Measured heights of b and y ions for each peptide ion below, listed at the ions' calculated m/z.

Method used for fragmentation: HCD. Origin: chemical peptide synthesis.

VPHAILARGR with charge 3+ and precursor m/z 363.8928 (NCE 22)
(447.275, 100) [y8^2]
(495.801, 56) [y9^2]
(378.746, 53) [y7^2]
(197.128, 9) [b2]
(343.227, 9) [y6^2]
(334.187, 3) [b3]

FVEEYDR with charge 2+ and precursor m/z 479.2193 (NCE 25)
(711.294, 100) [y5]
(247.144, 23) [b2]
(582.252, 15) [y4]
(810.363, 11) [y6]
(453.209, 8) [y3]
(175.119, 5) [y1]
(290.146, 2) [y2]
(376.187, 2) [b3]
(405.685, 2) [y6^2]

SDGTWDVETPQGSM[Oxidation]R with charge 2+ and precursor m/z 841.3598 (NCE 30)
(691.319, 100) [y6]
(921.409, 77) [y8]
(792.367, 60) [y7]
(1135.505, 48) [y10]
(1020.478, 32) [y9]
(361.135, 21) [b4]
(662.242, 16) [b6]
(1321.584, 16) [y11]
(466.208, 14) [y4]
(175.119, 8) [y1]
(761.310, 8) [b7]
(260.088, 7) [b3]
(991.400, 7) [b9]
(203.066, 6) [b2]
(547.215, 6) [b5]
(661.296, 5) [y11^2]
(322.154, 3) [y2]
(409.186, 3) [y3]
(890.353, 3) [b8]
(740.330, 2) [y13^2]